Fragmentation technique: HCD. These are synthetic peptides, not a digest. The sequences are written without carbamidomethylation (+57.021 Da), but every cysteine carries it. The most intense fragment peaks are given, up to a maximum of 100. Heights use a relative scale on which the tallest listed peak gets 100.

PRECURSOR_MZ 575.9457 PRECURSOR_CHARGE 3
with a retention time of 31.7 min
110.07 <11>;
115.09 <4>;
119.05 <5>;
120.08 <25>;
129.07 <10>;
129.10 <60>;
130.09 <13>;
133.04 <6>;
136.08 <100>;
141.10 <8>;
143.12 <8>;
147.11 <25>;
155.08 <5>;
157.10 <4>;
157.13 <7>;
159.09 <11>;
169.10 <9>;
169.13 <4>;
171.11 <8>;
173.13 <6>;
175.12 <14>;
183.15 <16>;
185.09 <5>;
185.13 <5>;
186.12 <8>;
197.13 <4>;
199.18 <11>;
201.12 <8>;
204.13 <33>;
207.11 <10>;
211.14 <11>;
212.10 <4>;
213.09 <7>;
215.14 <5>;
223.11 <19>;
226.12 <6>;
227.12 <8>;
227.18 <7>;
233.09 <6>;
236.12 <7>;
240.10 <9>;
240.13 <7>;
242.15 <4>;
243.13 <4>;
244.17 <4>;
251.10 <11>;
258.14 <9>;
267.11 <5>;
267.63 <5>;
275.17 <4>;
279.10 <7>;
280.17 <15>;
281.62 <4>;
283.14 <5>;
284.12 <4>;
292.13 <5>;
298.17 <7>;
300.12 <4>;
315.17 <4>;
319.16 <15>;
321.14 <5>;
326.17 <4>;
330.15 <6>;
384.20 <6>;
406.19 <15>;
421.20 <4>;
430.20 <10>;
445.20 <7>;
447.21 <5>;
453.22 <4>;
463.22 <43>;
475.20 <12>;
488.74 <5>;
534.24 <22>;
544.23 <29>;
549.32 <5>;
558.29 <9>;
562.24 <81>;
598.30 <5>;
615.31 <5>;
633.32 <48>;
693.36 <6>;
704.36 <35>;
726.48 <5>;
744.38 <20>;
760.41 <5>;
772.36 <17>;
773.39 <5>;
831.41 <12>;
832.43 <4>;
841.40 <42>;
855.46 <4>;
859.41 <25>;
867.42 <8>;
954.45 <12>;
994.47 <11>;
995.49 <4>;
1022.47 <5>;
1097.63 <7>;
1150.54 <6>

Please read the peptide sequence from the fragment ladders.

A precursor at m/z 575.9457 with charge 3+ means a neutral mass of 1724.815 Da.

From a start of water plus a proton (19.018), the y ions read from the C-terminal end:
y1 147.11: +128.09 = K
y2 204.13: +57.02 = G
y3 319.16: +115.03 = D
y4 406.19: +87.03 = S
y5 463.22: +57.03 = G
y7 633.32: +170.10 = a gap that could be A + V, or G + L/I
y8 704.36: +71.04 = A
y9 867.42: +163.06 = Y
y10 954.45: +87.03 = S
The gap from the last y ion to the whole peptide (MH+) is 771.37, which corresponds to a stretch that the mass alone does not identify

b ladder (N-terminus first), start = proton (1.007):
b? 475.20: +474.19 = a stretch that the mass alone does not identify
b? 562.24: +87.04 = S
b? 859.41: +297.17 = a stretch that the mass alone does not identify
b? 1022.47: +163.06 = Y
b? 1150.54: +128.07 = a gap that could be Q, or A + G

The complement of y 954.45 lies 210.14 from b 562.24: a gap that could be L/I + P
The complement of y 633.32 lies 57.03 from b 1150.54: G
The complement of y 463.22 lies 113.07 from b 1150.54: L/I

These steps get as far as [474.19]S[210.14]SYAGLGSDGK, leaving the gaps open. Any L could be I.

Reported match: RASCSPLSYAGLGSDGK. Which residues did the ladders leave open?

- RASC(cam): calculated 474.201, observed 474.19
- PL: calculated 210.137, observed 210.14
Total: 1724.815 Da calculated, 1724.815 Da from the precursor.

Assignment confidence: almost certain, 99%
Explained peaks:
ion	m/z
int(AG)	129.07
y1-H2O	129.10
y1-NH3	130.09
Imm-C(cam)	133.04
Imm-Y	136.08
int(GL-CO)	143.12
y1	147.11
int(SP-CO)	157.10
int(GL)	171.11
int(LS-CO)	173.13
int(PL-CO)	183.15
int(SP)	185.09
y2-H2O	186.12
int(LS)	201.12
y2	204.13
int(PL)	211.14
y5-H2O(2+)	223.11
int(SY-H2O)	233.09
int(LGS-H2O)	240.13
int(AGL)	242.15
int(SY)	251.10
int(LGS)	258.14
int(SPL-H2O)	280.17
b5(2+)	281.62
int(YAG)	292.13
int(SPL)	298.17
y3	319.16
b6-H2O(2+)	321.14
b6(2+)	330.15
y4	406.19
b8-H2O(2+)	421.20
b8(2+)	430.20
y5-H2O	445.20
a4	447.21
y5	463.22
b4	475.20
a5	534.24
b5-H2O	544.23
y6-H2O	558.29
b5	562.24
y7-H2O	615.31
y7	633.32
y8	704.36
a8	831.41
b8-H2O	841.40
b8	859.41
y9	867.42
y10	954.45
a9	994.47
b9	1022.47
b11	1150.54